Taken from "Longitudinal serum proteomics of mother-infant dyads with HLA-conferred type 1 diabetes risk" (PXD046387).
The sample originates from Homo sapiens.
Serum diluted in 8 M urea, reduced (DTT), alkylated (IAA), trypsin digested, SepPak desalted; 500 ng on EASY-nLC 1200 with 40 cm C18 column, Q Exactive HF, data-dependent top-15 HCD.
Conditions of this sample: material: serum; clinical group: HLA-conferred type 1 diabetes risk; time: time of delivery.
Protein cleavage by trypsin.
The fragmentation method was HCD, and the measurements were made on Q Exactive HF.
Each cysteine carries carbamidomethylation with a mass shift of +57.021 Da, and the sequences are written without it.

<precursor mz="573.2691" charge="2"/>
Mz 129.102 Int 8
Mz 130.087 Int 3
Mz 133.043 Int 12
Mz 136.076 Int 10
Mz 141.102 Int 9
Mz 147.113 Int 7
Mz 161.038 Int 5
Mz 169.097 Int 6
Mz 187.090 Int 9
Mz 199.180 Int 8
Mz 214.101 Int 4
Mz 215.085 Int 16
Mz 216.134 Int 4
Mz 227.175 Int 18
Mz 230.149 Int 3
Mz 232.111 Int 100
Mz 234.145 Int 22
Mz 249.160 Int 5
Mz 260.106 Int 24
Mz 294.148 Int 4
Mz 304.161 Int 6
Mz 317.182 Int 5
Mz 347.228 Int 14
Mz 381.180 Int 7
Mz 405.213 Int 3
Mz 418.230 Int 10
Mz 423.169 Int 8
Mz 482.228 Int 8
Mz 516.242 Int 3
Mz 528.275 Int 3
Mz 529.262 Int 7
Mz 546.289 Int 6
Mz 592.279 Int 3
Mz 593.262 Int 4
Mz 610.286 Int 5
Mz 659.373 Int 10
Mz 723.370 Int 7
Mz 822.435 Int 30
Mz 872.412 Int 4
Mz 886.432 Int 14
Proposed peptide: CVYLQTSM(+15.99)K (near certain)
PTMs: oxidation on M8; Chemical formula: C48H80N12O16S2; Error: -1.8 ppm; Share of listed intensity explained: 67%; Bonds covered: 7 of 8; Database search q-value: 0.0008; Observed mass: 1144.524 Da
Matched peaks: [(147.113, "y1"), (294.148, "y2"), (381.180, "y3"), (482.228, "y4"), (610.286, "y5"), (723.370, "y6"), (886.432, "y7"), (260.106, "b2"), (423.169, "b3"), (129.102, "y1-H2O"), (130.087, "y1-NH3"), (230.149, "y2-CH4SO"), (317.182, "y3-CH4SO"), (418.230, "y4-CH4SO"), (546.289, "y5-CH4SO"), (592.279, "y5-H2O"), (593.262, "y5-NH3"), (659.373, "y6-CH4SO"), (822.435, "y7-CH4SO"), (133.043, "a1"), (232.111, "a2"), (405.213, "int(YLQ)"), (136.076, "imm(Y)")]